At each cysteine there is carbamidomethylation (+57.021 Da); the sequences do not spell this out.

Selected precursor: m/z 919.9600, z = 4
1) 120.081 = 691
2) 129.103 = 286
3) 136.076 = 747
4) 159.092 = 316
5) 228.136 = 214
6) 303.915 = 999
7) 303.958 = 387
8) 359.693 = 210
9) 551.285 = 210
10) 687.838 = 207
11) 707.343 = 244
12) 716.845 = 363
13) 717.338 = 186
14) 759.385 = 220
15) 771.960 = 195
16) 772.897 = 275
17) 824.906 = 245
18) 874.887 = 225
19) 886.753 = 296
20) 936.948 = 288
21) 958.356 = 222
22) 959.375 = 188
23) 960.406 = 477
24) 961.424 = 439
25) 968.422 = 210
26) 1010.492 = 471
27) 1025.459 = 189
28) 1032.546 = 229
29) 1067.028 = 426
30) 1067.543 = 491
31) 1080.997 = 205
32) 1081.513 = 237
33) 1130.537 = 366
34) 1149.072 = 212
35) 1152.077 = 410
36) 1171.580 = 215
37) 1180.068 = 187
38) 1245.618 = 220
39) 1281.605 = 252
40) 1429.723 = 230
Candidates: {"IRFHDFLGDSWGILFSHPRDFTPVCTTELGR": 0.60}
Observed mass: 3675.811 Da
Interpreted peaks:
120.081	F immonium
159.092	W immonium
551.285	b9++
687.838	b11++
707.343	b12-H2O++
772.897	b13++
824.906	y14++
936.948	y16++
1010.492	y17++
1067.028	y18++
1152.077	y20++

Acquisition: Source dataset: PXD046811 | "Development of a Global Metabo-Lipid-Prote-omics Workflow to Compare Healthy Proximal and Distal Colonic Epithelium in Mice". The sample comes from Mus musculus. The sample: genotype: wild type; health: healthy. Proteolysis was carried out with trypsin. Setup: Q Exactive HF-X, HCD.